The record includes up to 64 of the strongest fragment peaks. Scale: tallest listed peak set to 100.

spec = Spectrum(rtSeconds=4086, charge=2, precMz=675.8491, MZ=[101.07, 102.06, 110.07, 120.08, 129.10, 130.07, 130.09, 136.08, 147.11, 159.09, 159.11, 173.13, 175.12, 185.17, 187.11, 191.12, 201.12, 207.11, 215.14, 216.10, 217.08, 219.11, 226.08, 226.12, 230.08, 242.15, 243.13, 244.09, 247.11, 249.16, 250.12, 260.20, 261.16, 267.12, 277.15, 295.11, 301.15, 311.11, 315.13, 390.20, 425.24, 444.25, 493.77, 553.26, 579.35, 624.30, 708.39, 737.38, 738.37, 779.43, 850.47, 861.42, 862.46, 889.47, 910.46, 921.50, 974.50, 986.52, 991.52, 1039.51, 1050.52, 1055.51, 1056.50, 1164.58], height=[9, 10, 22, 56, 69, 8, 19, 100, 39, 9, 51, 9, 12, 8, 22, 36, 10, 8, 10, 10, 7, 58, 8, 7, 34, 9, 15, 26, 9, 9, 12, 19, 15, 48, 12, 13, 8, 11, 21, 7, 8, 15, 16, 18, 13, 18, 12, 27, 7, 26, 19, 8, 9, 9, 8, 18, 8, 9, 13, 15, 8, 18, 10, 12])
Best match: SVNEAILAYENK [almost certain, 99%]
Calculated mass: 1349.6827 Da
Precursor mass error: +0.7 ppm
Cleavages seen: 10 of 11
Precursor neutral mass: 1349.684 Da
Residues whose order the peaks leave open: S1-V2
Interpreted peaks: 102.06 [immonium E] | 129.10 [y(1)-H2O] | 130.09 [y(1)-NH3] | 136.08 [immonium Y] | 147.11 [y(1)] | 159.11 [a(2)] | 187.11 [b(2)] | 261.16 [y(2)] | 301.15 [b(3)] | 315.13 [internal-NEA] | 390.20 [y(3)] | 553.26 [y(4)] | 624.30 [y(5)] | 737.38 [y(6)] | 850.47 [y(7)] | 921.50 [y(8)] | 1164.58 [y(10)]

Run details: Enzyme used for proteolysis: trypsin.